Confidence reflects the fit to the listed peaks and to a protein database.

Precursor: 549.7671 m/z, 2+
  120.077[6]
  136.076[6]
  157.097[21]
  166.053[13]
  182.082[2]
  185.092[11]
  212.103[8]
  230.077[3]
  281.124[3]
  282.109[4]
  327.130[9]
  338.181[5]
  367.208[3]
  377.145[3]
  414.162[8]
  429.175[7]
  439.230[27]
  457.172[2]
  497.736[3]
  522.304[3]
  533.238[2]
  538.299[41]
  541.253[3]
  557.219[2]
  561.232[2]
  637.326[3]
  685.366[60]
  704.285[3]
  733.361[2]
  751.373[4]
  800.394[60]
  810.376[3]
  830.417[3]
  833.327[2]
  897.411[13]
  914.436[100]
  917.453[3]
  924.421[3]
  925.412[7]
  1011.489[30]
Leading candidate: SPNDFVTRY
Conf.: very strong
Competing matches: none found
Formula: C49H71N13O16
Error: +5.0 ppm
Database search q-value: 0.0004
From protein: Electrogenic aspartate/glutamate antiporter SLC25A13, mitochondrial (SLC25A13, Q9UJS0)
Precursor neutral mass: 1097.520 Da
Peaks accounted for:
| m/z | ion |
|---|---|
| 136.076 | imm Y |
| 157.097 | a2 |
| 182.082 | y1 |
| 185.092 | b2 |
| 212.103 | int. PN |
| 230.077 | int. ND |
| 281.124 | b3-H2O |
| 282.109 | b3-NH3 |
| 327.130 | int. PND |
| 338.181 | y2 |
| 377.145 | int. NDF |
| 414.162 | b4 |
| 439.230 | y3 |
| 497.736 | y8-NH3++ |
| 533.238 | a5 |
| 538.299 | y4 |
| 541.253 | prec-NH3++ |
| 561.232 | b5 |
| 685.366 | y5 |
| 800.394 | y6 |
| 897.411 | y7-NH3 |
| 914.436 | y7 |
| 917.453 | b8 |
| 1011.489 | y8 |

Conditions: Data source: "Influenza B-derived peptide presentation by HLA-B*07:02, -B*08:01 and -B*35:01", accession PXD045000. Organism: Homo sapiens. Cryomilled cell lysis, HLA-I immunoaffinity purification with W6/32, acid elution, RP-HPLC fractionation pooled into 9 pools, iRT peptides spiked; DDA LC-MS/MS on Q Exactive Plus. Sample conditions: strain: C1R.B*35:01; material: B-lymphoblastoid cells; genotype: transfected with HLA-B*35:01; treatment: uninfected; extract: HLA class I peptides immunopurified with W6/32 antibody; fraction: pool 5. The peptides under study were measured in the absence of a protease digestion step.